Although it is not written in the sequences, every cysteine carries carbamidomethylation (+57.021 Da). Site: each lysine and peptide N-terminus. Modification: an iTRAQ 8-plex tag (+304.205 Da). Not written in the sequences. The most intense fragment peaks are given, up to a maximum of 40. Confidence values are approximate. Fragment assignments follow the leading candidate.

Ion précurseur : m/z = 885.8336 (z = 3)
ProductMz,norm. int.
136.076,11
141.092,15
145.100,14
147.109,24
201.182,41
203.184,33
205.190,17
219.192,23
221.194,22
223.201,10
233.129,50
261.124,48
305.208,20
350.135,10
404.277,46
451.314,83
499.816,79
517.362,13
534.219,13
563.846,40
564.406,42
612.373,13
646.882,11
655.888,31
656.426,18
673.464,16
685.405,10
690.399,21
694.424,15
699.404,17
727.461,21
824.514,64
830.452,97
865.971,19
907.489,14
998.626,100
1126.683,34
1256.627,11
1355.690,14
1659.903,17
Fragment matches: 451.314 y_1 +K, 564.406 y_2 +I, 727.461 y_3 +Y, 824.514 y_4 +P, 404.277 b_1 +V, 517.362 b_2 +I, 673.464 b_3 +R, 998.626 b_6 +PLD, 499.816 b_6++, 1126.683 b_7 +Q, 563.846 b_7++, 612.373 b_8++ +P, 655.888 b_9++ +S, 699.404 b_10++ +S, 1659.903 b_12 +FD, 830.452 b_12++, 865.971 b_13++ +A, 646.882 b_9-H2O++, 690.399 b_10-H2O++, 907.489 b_14-H2O++, 233.129 internal-PY-CO, 261.124 internal-PY, 350.135 internal-SFD, 534.219 internal-PSSFD, 136.076 immonium Y
Hits:
#1 VIRPLDQPSSFDATPYIK, probability 0.99
Formula: C108[13C]14H195N29[15N]2O34 | Precursor mass error: -3.9 ppm | Share of listed intensity explained: 76% | Bonds covered: 14 of 17 | Neutral mass: 2654.479 Da

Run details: Species of origin: Capra hircus. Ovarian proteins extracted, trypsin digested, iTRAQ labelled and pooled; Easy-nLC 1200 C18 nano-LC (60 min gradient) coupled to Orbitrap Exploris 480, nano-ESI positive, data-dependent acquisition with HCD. Enzyme used for proteolysis: trypsin.